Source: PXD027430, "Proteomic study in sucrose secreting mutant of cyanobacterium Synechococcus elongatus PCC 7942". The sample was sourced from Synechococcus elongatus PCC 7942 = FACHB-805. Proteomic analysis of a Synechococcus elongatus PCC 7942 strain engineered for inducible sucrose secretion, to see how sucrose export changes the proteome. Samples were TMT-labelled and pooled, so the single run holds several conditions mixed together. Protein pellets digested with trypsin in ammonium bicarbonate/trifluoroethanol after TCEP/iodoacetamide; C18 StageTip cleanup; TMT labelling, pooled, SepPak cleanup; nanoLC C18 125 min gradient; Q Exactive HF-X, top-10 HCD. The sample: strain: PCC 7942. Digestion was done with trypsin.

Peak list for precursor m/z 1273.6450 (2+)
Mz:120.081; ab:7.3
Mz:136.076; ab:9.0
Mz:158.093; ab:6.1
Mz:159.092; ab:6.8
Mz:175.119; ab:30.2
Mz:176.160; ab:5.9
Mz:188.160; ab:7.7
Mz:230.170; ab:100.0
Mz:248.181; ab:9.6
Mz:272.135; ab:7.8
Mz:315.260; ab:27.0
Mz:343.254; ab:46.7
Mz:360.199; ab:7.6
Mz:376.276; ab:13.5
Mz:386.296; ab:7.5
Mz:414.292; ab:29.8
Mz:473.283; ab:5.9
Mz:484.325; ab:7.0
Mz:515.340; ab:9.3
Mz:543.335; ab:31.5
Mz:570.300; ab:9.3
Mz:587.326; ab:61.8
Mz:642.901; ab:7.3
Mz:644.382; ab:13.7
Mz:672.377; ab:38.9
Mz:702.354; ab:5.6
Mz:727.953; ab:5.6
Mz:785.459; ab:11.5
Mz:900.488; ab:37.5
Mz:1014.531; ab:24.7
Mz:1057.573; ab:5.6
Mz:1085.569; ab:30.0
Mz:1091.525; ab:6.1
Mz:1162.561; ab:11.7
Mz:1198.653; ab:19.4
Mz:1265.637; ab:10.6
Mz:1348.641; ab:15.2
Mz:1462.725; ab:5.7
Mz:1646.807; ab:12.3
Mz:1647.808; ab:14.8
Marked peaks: immonium F = 120.08, y1-17 = 158.09, immonium W = 159.09, y1 = 175.12, intact tag = 230.17, y2-17 = 272.14, a1 = 315.26, b1 = 343.25, y3 = 360.20, a2 = 386.30, b2 = 414.29, y4 = 473.28, a3 = 515.34, b3 = 543.34, y5-17 = 570.30, y5 = 587.33, a4 = 644.38, b4 = 672.38, y6 = 702.35, b5 = 785.46, b6 = 900.49, b7 = 1014.53, a8 = 1057.57, b8 = 1085.57, y9 = 1091.53, y10 = 1162.56, b9 = 1198.65, y11 = 1348.64, y14 = 1646.81, y14 isotope = 1647.81
Top candidate: [TMT6plex]-LAEELDNAIWANQFDNLANR (prob. 99%)
Modified residues: a TMT 6/10/11-plex tag on the N-terminus | Chemical formula: C109[13C]4H173N30[15N]O36 | Error: -0.4 ppm | Explained intensity: 89% | Bonds covered: 16 of 19 | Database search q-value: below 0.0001 | Organism: Synechococcus elongatus